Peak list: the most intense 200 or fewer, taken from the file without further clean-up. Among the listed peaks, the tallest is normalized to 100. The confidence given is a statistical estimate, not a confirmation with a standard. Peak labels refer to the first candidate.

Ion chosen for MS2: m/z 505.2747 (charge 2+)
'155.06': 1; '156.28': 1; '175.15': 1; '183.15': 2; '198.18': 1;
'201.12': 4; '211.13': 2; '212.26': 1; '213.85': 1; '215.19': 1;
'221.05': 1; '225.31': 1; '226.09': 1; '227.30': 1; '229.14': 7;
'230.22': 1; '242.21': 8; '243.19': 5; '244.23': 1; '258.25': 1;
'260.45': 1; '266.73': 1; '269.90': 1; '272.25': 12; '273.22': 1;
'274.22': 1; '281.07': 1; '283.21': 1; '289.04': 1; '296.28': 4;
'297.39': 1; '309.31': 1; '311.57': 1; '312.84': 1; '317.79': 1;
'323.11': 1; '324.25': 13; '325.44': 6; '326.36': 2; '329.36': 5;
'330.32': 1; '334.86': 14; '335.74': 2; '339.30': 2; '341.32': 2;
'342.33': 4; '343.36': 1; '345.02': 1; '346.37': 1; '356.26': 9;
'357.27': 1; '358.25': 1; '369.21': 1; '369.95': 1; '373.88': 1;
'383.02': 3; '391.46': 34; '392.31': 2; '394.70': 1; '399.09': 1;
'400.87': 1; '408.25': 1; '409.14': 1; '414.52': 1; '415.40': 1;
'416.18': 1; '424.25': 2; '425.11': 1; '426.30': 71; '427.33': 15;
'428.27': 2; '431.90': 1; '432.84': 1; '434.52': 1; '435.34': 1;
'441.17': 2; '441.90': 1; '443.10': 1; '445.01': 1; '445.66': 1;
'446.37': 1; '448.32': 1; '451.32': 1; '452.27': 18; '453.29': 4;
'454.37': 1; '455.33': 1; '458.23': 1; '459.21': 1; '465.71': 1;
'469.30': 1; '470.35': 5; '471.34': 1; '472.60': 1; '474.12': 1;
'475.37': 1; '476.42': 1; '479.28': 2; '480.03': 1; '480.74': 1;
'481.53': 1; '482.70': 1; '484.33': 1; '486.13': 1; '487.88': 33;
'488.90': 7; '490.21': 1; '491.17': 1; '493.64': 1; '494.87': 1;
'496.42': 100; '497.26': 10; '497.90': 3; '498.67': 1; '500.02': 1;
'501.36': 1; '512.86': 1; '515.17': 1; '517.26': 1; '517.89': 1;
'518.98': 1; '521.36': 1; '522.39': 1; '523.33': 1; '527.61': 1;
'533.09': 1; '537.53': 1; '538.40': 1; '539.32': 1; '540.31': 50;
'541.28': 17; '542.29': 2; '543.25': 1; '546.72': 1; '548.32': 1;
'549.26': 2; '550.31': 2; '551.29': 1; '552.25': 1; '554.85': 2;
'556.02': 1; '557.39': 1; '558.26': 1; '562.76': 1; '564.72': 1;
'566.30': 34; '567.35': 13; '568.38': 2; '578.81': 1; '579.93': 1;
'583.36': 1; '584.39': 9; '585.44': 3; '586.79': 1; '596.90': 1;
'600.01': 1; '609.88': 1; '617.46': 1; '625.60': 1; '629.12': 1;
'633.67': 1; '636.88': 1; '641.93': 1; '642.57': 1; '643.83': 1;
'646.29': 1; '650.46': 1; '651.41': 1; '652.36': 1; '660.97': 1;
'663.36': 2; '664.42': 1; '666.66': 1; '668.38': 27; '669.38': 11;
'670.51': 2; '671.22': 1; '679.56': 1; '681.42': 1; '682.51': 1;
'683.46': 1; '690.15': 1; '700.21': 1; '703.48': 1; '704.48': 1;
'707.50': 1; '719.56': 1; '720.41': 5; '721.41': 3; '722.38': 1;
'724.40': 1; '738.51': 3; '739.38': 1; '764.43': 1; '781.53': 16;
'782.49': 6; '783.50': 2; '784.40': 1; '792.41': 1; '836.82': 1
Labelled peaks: 272.25 y2 +PR | 329.36 y3 +G | 426.30 y4 +P | 540.31 y5 +N | 668.38 y6 +Q | 334.86 y6++ | 781.53 y7 +I | 391.46 y7++ | 229.14 b2 +EV | 342.33 b3 +I | 470.35 b4 +Q | 584.39 b5 +N | 738.51 b7 +PG | 211.13 b2-H2O | 324.25 b3-H2O | 452.27 b4-H2O | 566.30 b5-H2O | 720.41 b7-H2O | 201.12 a2 | 496.42 precursor-H2O++ | 427.33 y4 isotope | 471.34 b4 isotope | 541.28 y5 isotope | 585.44 b5 isotope | 669.38 y6 isotope | 739.38 b7 isotope | 782.49 y7 isotope
Best match: EVIQNPGPR
Assignment confidence: 0.99
Modifications: none | Formula: C43H72N14O14 | Theoretical neutral mass: 1008.5352 Da | Error: -0.4 ppm | Intensity explained: 70% | Cleavages seen: 6 of 8 | Organism: Homo sapiens | Order not shown by the fragments: E1-V2, P8-R9

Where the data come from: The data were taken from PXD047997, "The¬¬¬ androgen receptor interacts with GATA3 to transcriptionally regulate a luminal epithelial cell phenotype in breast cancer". Sampled organism(s): Homo sapiens. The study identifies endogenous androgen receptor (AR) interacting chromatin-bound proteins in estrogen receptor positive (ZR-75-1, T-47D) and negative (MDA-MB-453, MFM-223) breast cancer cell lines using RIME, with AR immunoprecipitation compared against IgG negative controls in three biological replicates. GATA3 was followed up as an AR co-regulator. The sample: material: breast cancer cell line chromatin; extract: chromatin immunoprecipitation (RIME). Digestion: trypsin. Acquisition: CID on LTQ Orbitrap Velos. Low-resolution MS/MS; allow 0.5 m/z on fragment masses.